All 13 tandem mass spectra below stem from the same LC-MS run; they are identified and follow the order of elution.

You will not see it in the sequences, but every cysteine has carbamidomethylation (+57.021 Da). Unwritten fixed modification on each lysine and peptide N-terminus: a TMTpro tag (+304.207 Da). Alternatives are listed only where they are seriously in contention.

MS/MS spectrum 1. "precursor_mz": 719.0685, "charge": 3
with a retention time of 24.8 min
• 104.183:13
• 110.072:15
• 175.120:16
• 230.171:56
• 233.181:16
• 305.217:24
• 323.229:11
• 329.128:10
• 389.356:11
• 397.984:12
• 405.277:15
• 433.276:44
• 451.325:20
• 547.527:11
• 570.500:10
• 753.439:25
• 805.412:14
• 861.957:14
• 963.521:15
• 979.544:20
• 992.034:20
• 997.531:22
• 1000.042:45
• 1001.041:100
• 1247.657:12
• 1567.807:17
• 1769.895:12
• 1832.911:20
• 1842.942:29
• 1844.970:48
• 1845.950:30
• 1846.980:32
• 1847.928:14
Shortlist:
#1 QLGASAMGRPEGSSAK, probability 0.90
PTMs: only the fixed ones; Formula: C78[13C]14H157N23[15N]4O29S; Error: +5.8 ppm
Explained peaks: y1 (451.325); y5 (753.439); y7 (979.544); y14++ (805.412); y15++ (861.957); b1 (433.276); b7 (963.521); a1 (405.277)

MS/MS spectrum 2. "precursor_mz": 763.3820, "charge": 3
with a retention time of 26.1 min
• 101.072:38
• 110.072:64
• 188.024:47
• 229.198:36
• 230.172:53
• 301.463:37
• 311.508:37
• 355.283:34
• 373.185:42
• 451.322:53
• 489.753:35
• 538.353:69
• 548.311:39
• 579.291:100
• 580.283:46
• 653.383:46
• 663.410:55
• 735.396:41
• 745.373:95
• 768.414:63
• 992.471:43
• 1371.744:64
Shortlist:
#1 NCPSPMQTGAATDDSK, probability 0.90
PTMs: only the fixed ones; Formula: C81[13C]14H156N22[15N]4O34S2; Error: +7.5 ppm
Explained peaks: y1 (451.322); y2 (538.353); y3 (653.383); y4 (768.414); b2 (579.291); b4-H2O (745.373); Q immonium (101.072)

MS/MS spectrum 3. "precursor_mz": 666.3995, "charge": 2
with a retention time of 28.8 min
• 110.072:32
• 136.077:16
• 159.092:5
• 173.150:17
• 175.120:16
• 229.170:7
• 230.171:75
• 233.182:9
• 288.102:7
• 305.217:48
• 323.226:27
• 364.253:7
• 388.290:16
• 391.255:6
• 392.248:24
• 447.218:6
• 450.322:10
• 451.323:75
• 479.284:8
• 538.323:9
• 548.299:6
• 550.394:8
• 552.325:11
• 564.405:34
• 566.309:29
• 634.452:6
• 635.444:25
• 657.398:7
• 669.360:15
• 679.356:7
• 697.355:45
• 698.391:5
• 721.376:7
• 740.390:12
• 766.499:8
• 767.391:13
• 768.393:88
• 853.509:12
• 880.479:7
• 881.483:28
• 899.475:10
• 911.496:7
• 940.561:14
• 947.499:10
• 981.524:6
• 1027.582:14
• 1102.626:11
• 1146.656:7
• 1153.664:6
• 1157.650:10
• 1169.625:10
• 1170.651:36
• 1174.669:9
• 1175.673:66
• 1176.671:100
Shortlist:
#1 SSSMALK, probability 0.99
PTMs: only the fixed ones; Formula: C45[13C]14H104N10[15N]4O17S; Error: +5.2 ppm
Explained peaks: y1 (451.323); y2 (564.405); y3 (635.444); y4 (766.499); y5 (853.509); y6 (940.561); b1 (392.248); b2 (479.284); b3 (566.309); b4 (697.355); b5 (768.393); b6 (881.483); b3-H2O (548.299); b4-H2O (679.356); a1 (364.253); a3 (538.323); a4 (669.360); precursor-H2O++ (657.398); tag ion (305.217)

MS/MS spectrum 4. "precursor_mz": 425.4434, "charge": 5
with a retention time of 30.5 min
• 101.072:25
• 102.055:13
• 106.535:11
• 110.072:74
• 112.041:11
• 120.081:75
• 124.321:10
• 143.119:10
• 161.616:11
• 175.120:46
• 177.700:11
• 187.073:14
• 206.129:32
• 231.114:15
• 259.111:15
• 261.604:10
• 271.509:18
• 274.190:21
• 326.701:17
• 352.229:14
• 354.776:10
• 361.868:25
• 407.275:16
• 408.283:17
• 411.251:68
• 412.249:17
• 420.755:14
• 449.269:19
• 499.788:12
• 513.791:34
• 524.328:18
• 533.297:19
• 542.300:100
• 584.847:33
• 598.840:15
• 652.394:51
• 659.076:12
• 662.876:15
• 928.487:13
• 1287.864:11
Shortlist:
#1 RLEHGEGLQFGAIHVR, probability 0.99
PTMs: only the fixed ones; Formula: C88[13C]7H152N28[15N]2O25; Error: +4.0 ppm
Explained peaks: y1 (175.120); y2 (274.190); y3 (411.251); y3++ (206.129); y4 (524.328); y6 (652.394); y6++ (326.701); b3++ (352.229); b4++ (420.755); b5++ (449.269); b6++ (513.791); b7++ (542.300); b7+++ (361.868); b8++ (598.840); b9++ (662.876); b4-NH3++ (412.249); b7-H2O++ (533.297); int. GE (187.073); Q immonium (101.072); E immonium (102.055); H immonium (110.072); F immonium (120.081)

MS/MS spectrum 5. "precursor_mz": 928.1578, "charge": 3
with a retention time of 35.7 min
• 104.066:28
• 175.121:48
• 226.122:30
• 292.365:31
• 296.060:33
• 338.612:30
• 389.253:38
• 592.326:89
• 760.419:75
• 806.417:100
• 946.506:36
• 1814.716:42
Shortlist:
#1 DTAPAVSPQPPAQEQDCVVVITR, probability 0.90
PTMs: only the fixed ones; Formula: C113[13C]7H197N31[15N]2O40S; Error: +8.0 ppm
Explained peaks: y1 (175.121); y3 (389.253); y14++ (806.417); b3 (592.326); b5 (760.419); b7 (946.506); int. PQ (226.122)

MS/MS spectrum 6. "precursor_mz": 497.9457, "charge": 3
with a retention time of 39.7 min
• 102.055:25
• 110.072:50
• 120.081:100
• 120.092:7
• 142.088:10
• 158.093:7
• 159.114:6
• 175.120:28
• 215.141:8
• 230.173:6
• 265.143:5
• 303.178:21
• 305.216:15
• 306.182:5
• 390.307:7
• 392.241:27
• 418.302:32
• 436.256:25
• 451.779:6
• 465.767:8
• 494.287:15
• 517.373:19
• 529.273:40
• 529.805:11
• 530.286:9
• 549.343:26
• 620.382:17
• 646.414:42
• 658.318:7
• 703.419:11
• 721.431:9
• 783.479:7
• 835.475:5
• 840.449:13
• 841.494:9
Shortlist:
#1 MLATLEPEQR, probability 0.99
PTMs: only the fixed ones; Formula: C58[13C]7H111N15[15N]2O20S; Error: +4.4 ppm
Explained peaks: y1 (175.120); y2 (303.178); y4 (529.273); y4++ (265.143); y5 (658.318); b1 (436.256); b2 (549.343); b3 (620.382); b4 (721.431); y1-NH3 (158.093); b4-H2O (703.419); E immonium (102.055); tag ion (305.216)

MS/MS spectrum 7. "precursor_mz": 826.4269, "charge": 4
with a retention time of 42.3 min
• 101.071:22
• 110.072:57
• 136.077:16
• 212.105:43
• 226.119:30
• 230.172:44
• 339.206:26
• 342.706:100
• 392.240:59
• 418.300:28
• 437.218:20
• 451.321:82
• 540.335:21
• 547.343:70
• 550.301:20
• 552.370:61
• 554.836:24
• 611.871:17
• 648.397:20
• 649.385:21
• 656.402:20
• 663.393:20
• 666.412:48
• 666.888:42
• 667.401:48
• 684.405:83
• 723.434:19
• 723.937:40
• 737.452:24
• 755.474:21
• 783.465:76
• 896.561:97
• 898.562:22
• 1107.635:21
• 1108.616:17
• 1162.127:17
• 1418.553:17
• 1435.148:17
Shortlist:
#1 LEHVLPNPQLLCCDNTQNDANTK, probability 0.99
PTMs: only the fixed ones; Formula: C127[13C]14H230N36[15N]4O46S2; Error: +3.2 ppm
Explained peaks: y1 (451.321); y2 (552.370); y3 (666.412); y4 (737.452); b1 (418.300); b2 (547.343); b3 (684.405); b3++ (342.706); b4 (783.465); b4++ (392.240); b5 (896.561); b9++ (666.888); b10++ (723.434); y3-H2O (648.397); y3-NH3 (649.385); a3 (656.402); a4 (755.474); int. PN (212.105); int. PQ (226.119); int. PQL (339.206); int. PNPQ (437.218); int. PNPQL (550.301); Q immonium (101.071); H immonium (110.072)

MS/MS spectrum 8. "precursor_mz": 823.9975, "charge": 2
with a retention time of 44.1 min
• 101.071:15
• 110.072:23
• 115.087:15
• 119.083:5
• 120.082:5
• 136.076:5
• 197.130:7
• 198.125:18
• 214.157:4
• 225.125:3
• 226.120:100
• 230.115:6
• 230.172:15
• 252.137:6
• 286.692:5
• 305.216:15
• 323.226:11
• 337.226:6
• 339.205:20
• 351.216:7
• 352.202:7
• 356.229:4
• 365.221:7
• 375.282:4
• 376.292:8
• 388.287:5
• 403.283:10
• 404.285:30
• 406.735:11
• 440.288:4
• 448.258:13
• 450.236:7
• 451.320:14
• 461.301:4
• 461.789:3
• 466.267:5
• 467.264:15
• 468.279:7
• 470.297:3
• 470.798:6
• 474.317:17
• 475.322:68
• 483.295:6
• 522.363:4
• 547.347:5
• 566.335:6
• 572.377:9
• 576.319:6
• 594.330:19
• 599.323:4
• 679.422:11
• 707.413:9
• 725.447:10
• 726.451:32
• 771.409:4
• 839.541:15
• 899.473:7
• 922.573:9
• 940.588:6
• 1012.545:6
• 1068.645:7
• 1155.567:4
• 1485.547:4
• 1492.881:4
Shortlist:
#1 YMATQLLAK, probability 0.90
PTMs: only the fixed ones; Formula: C63[13C]14H129N13[15N]4O19S; Error: +5.0 ppm
Explained peaks: y1 (451.320); y2 (522.363); b1 (468.279); b2 (599.323); b4 (771.409); b5 (899.473); b6 (1012.545); a1 (440.288); Q immonium (101.071); Y immonium (136.076); tag ion (305.216)

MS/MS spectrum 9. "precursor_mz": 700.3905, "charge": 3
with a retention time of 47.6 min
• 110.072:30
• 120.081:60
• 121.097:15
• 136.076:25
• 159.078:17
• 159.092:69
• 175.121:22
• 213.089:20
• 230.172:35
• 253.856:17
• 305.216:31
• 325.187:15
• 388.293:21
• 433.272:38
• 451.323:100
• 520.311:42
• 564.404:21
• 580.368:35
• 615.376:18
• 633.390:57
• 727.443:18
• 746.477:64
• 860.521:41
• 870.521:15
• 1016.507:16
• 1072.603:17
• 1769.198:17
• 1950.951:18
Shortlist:
#1 QSIINPDWNFEK, probability 0.99
PTMs: only the fixed ones; Formula: C84[13C]14H149N19[15N]4O27; Error: +7.3 ppm
Explained peaks: y1 (451.323); y2 (580.368); y3 (727.443); b1 (433.272); b2 (520.311); b3 (633.390); b4 (746.477); b5 (860.521); b7 (1072.603); b3-H2O (615.376); int. PD (213.089); int. INP (325.187); F immonium (120.081); W immonium (159.092); tag ion (305.216)

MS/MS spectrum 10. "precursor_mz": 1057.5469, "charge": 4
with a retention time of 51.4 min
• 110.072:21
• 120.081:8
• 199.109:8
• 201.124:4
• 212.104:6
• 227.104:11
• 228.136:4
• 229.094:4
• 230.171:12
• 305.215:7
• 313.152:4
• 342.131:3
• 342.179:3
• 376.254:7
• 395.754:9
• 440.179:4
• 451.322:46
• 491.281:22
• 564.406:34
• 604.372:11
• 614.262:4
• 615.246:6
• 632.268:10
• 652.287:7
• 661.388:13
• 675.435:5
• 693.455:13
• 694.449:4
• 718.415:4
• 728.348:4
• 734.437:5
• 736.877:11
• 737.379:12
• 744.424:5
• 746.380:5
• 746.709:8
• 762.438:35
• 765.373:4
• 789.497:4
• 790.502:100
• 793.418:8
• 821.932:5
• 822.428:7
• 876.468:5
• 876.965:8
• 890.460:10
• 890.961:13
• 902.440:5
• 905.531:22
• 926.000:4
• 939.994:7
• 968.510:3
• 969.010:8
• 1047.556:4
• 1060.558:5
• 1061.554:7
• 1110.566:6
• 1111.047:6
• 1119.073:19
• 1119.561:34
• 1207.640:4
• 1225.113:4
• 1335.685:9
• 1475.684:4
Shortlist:
#1 ADIGTPSNFQHIGHVGWDPNTGFDLNNLDPELK, probability 0.99
PTMs: only the fixed ones; Formula: C177[13C]14H286N46[15N]4O58; Error: +6.3 ppm
Explained peaks: y1 (451.322); y2 (564.406); y3 (693.455); y4 (790.502); y4++ (395.754); y5 (905.531); b1 (376.254); b2 (491.281); b3 (604.372); b4 (661.388); b5 (762.438); b8 (1060.558); b9 (1207.640); b10 (1335.685); b11++ (736.877); b12++ (793.418); b13++ (821.932); b14++ (890.460); b15++ (939.994); b16++ (968.510); b17++ (1061.554); b18++ (1119.073); b18+++ (746.380); y3-H2O (675.435); b5-H2O (744.424); a5 (734.437); int. TP (199.109); int. PN (212.104); int. PE (227.104); int. LN (228.136); int. NN (229.094); int. PNT (313.152); int. DPE (342.131); int. LNN (342.179); int. PNTGFD (632.268); H immonium (110.072); F immonium (120.081); tag ion (305.215); b11++ 13C (737.379); b18+++ 13C (746.709); b13++ 13C (822.428); b14++ 13C (890.961); b16++ 13C (969.010)

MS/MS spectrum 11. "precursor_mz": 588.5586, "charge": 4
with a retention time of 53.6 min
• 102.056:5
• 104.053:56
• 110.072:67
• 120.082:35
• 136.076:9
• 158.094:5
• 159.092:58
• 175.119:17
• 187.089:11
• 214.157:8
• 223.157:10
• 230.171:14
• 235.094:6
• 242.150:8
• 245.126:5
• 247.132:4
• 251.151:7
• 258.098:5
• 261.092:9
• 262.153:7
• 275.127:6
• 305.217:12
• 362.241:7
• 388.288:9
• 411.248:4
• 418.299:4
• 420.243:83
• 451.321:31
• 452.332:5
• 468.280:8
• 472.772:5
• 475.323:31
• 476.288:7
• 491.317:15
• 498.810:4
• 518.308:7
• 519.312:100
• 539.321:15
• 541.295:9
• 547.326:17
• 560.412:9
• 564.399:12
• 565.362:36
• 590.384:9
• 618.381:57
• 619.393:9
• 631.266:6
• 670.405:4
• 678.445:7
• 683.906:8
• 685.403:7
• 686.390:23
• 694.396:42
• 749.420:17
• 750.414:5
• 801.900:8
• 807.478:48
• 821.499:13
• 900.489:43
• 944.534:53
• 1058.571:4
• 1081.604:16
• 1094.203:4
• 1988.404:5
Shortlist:
#1 DVVMMENFHHIFATLSR, probability 0.99
PTMs: only the fixed ones; Formula: C99[13C]7H164N26[15N]2O28S2; Error: +7.1 ppm
Explained peaks: y1 (175.119); y2 (262.153); y4 (476.288); y5 (547.326); y6 (694.396); y7 (807.478); y8 (944.534); y8++ (472.772); y9 (1081.604); y9++ (541.295); y13++ (801.900); b1 (420.243); b2 (519.312); b3 (618.381); b4 (749.420); y1-NH3 (158.094); y2-NH3 (245.126); a2 (491.317); a3 (590.384); int. HI-CO (223.157); int. HH-CO (247.132); int. HI (251.151); int. ME (261.092); int. HH (275.127); E immonium (102.056); M immonium (104.053); H immonium (110.072); F immonium (120.082); tag ion (305.217)

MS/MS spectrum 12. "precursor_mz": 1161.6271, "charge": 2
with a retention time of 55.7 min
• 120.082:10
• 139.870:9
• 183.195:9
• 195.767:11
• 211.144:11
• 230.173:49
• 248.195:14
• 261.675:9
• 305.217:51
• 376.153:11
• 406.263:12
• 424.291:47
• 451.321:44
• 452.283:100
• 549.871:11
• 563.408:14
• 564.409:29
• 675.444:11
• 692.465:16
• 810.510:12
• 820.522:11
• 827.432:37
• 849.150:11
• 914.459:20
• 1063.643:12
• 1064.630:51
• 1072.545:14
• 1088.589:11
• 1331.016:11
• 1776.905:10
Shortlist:
#1 FPYDSWGTPFQQLK, probability 0.99
PTMs: only the fixed ones; Formula: C99[13C]14H162N20[15N]4O28; Error: +2.4 ppm
Explained peaks: y1 (451.321); y2 (564.409); y3 (692.465); y4 (820.522); b1 (452.283); b4 (827.432); b5 (914.459); y3-NH3 (675.444); a1 (424.291); int. PYD (376.153); F immonium (120.082); tag ion (305.217)

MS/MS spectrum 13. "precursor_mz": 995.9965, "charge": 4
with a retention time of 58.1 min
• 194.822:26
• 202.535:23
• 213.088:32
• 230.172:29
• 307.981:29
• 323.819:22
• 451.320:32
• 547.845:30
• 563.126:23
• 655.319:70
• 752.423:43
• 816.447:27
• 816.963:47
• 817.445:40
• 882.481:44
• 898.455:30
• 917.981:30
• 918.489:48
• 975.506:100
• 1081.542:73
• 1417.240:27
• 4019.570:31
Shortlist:
#1 KTQQFFDEMADPDLLEESSSLLEPNEM[Oxidation]GR, probability 0.90
PTMs: oxidation on M27; Formula: C159[13C]14H272N38[15N]4O60S2; Error: +6.3 ppm
Explained peaks: b4++ (547.845); b7++ (752.423); b8++ (816.963); b9++ (882.481); b10++ (917.981); b11++ (975.506); b13++ (1081.542); y6-CH4SO (655.319); int. DP (213.088); b10++ 13C (918.489)

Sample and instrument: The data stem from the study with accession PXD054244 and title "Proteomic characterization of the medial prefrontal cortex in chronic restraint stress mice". Taxonomy: Mus musculus. Sample conditions: material: medial prefrontal cortex. Proteins were proteolysed with trypsin. Instrument = Orbitrap Fusion Lumos.